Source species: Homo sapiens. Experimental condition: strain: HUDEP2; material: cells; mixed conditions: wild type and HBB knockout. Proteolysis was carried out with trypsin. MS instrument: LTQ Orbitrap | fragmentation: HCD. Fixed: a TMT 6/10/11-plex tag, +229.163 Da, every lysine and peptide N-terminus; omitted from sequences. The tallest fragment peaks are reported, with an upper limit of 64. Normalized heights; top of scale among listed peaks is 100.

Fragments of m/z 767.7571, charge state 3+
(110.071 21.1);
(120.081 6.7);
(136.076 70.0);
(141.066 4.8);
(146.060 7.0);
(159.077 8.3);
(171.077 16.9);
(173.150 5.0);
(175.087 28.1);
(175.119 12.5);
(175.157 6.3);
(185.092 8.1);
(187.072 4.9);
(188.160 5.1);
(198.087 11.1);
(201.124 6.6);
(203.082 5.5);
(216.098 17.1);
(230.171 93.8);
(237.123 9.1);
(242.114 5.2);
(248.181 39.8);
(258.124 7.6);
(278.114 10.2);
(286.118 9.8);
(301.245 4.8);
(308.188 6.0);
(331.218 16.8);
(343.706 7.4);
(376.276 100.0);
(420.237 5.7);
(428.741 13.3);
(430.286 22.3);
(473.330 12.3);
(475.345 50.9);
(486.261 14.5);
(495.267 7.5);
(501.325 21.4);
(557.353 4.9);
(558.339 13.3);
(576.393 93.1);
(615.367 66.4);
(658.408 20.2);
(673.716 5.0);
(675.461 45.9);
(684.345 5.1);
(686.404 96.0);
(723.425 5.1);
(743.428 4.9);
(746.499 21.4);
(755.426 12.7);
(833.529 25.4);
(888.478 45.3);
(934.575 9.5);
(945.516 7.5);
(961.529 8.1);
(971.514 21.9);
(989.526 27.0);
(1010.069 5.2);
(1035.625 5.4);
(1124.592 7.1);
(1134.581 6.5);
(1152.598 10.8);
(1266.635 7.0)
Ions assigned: 376.276: y(1); 686.404: b(6); 230.171: whole tag; 576.393: y(3); 136.076: immonium Y; 615.367: b(5); 475.345: y(2); 675.461: y(4); 888.478: b(7); 989.526: b(8); 833.529: y(6); 430.286: b(2); 971.514: b(8)-H2O; 501.325: b(3); 746.499: y(5); 658.408: a(6); 216.098: internal NT; 331.218: b(1); 473.330: a(3); 198.087: internal NT-H2O; 1152.598: b(9); 278.114: internal YN; 934.575: y(7); 159.077: internal SA; 961.529: a(8); 1124.592: a(9); 1266.635: b(10); 201.124: internal VT; 1134.581: b(9)-H2O; 1035.625: y(8); 141.066: internal SA-H2O
Likeliest peptide: TVAGGAW[Oxidation]TYNTTSAVTVK
Assignment confidence: strong, 90%
Other contenders: -
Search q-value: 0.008; Neutral mass: 2300.249 Da